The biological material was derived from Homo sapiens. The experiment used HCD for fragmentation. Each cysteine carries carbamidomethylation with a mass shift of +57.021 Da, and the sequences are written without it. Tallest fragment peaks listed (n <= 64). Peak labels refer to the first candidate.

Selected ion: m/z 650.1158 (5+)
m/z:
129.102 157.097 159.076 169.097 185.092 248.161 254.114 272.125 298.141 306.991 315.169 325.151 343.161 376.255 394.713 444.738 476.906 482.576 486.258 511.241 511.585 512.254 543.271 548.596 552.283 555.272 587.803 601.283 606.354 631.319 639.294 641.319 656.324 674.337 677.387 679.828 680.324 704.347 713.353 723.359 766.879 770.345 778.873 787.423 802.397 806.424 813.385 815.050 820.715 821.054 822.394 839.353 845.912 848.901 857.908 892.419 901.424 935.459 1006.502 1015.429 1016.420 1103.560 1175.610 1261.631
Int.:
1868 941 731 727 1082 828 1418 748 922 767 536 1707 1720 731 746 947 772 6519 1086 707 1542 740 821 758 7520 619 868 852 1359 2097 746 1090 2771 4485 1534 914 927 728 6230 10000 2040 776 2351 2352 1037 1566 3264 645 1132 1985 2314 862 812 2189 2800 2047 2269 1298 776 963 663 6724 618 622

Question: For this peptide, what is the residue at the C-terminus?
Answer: Lysine, symbol K.

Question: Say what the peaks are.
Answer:
y2	248.161
y3	376.255
y6	677.387
y7	806.424
y9	1006.502
y10	1103.560
y10^2+	552.283
y11^2+	587.803
y12	1261.631
y12^2+	631.319
y14^2+	723.359
y14^3+	482.576
y15^2+	766.879
y15^3+	511.585
y16^2+	802.397
y17^2+	845.912
y24^3+	820.715
b4	486.258
b6	674.337
b7	787.423
b8^2+	444.738
b13^2+	713.353
b14^2+	778.873
b15^2+	822.394
b15^3+	548.596
b16^2+	857.908
b17^2+	901.424
b17^3+	601.283
y1-H2O	129.102
y7-H2O^2+	394.713
b5-H2O	555.272
b6-H2O	656.324
b13-H2O^2+	704.347
b15-H2O^2+	813.385
b16-H2O^2+	848.901
b17-H2O^2+	892.419
int SP-CO	157.097
int TG	159.076
int AP	169.097
int SP	185.092
int SPS-H2O	254.114
int SPS	272.125
int PAE	298.141
int SASP	343.161
y24^3+ 13C	821.054

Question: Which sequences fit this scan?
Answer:
1. KLEDSTITGSHQQMSASPSSAPAEEATEKTK 0.99

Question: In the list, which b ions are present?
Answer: b4, b6, b7, b8, b13, b14, b15, b16 and b17.

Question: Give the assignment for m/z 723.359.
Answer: m/z 723.359 is due to y14^2+, that is, the last 14 residues (PSSAPAEEATEKTK), charge 2+.

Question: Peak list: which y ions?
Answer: y2, y3, y6, y7, y9, y10, y11, y12, y14, y15, y16, y17 and y24.

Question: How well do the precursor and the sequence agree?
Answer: m/z (calc) = 650.1144; error = +2.1 ppm.